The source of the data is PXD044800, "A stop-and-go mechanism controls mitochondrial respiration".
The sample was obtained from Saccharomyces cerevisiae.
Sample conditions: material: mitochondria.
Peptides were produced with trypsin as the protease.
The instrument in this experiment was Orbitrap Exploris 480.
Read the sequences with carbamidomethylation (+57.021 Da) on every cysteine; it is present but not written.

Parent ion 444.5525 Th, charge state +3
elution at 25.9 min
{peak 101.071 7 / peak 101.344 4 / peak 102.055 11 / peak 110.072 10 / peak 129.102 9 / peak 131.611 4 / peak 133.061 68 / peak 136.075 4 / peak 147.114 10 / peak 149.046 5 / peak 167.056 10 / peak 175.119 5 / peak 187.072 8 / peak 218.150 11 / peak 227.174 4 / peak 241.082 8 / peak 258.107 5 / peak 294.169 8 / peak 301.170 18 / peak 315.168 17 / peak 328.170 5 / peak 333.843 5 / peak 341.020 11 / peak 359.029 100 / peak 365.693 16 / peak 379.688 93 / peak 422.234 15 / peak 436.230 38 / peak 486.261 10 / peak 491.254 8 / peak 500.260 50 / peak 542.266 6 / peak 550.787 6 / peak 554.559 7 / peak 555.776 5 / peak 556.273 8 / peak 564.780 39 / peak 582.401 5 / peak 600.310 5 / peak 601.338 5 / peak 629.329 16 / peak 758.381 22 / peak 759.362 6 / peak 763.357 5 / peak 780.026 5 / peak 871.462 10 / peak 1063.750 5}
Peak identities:
| m/z | ion |
|---|---|
| 133.06 | y1 |
| 294.17 | b2 |
| 629.33 | b5 |
| 315.17 | b5++ |
| 758.38 | b6 |
| 379.69 | b6++ |
| 871.46 | b7 |
| 436.23 | b7++ |
| 500.26 | b8++ |
| 564.78 | b9++ |
| 600.31 | b10++ |
| 187.07 | y2-NH3 |
| 556.27 | y5-H2O |
| 491.25 | b8-H2O++ |
| 555.78 | b9-H2O++ |
| 258.11 | QE internal |
| 101.07 | imm(Q) |
| 102.06 | imm(E) |
| 110.07 | imm(H) |
Ranked matches: {"HRTPHEIQEAN": "very strong, 99%"}
PTMs: none | Formula: C55H86N20O19 | Calculated mass: 1330.6378 Da | Error: -1.6 ppm | Share of listed intensity explained: 58% | Cleavages seen: 7 of 10 | Protein match: Cytochrome b-c1 complex subunit Rieske, mitochondrial (RIP1, P08067) | Stretches of unproven order: H1-R2, T3-H5